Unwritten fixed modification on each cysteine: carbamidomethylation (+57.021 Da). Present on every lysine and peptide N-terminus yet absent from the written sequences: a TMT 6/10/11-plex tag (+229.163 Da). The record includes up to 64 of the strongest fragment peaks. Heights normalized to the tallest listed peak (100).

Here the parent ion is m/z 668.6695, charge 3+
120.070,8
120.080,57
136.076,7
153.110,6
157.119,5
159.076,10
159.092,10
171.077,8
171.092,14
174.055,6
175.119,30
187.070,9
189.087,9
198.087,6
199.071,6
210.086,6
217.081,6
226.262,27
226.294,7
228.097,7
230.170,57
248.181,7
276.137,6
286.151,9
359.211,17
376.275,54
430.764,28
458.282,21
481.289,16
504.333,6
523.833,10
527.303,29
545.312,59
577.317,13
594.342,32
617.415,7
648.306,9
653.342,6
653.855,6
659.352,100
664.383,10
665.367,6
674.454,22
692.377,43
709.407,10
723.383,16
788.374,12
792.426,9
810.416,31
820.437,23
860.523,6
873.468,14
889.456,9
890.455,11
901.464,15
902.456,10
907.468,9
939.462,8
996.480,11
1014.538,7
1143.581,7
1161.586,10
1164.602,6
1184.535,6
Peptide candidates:
1. EVSFQSTGESEW[Dioxidation]K: high, 90%
Molecular formula: C82[13C]8H136N18[15N]2O31
Calculated mass: 2002.9889 Da
Error: -1.1 ppm
Intensity explained: 53%
Cleavages seen: 12 of 12
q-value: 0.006
Annotated peaks:
| m/z | ion |
|---|---|
| 120.08 | imm F |
| 159.08 | int TG |
| 159.09 | imm W |
| 171.08 | int ST-18 |
| 187.07 | int GE |
| 189.09 | int ST |
| 199.07 | int ES-18 |
| 217.08 | int ES |
| 230.17 | whole tag |
| 359.21 | b1 |
| 376.28 | y1 |
| 458.28 | b2 |
| 527.30 | b3-18 |
| 545.31 | b3 |
| 577.32 | y2-17 |
| 594.34 | y2 |
| 664.38 | a4 |
| 692.38 | b4 |
| 723.38 | y3 |
| 810.42 | y4 |
| 820.44 | b5 |
| 889.46 | b6-18 |
| 907.47 | b6 |
| 939.46 | y5 |
| 996.48 | y6 |

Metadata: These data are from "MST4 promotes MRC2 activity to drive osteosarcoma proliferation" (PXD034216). The sample is from Homo sapiens. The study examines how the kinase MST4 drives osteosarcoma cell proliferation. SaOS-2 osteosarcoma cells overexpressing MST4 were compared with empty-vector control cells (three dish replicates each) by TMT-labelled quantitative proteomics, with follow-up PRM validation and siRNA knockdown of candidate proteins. Experimental condition: strain: SaOS-2; material: osteosarcoma cells; tmt mix: MST4 overexpression and empty vector control, three replicates each. The proteins were cleaved with trypsin. Measured on Orbitrap Fusion (HCD).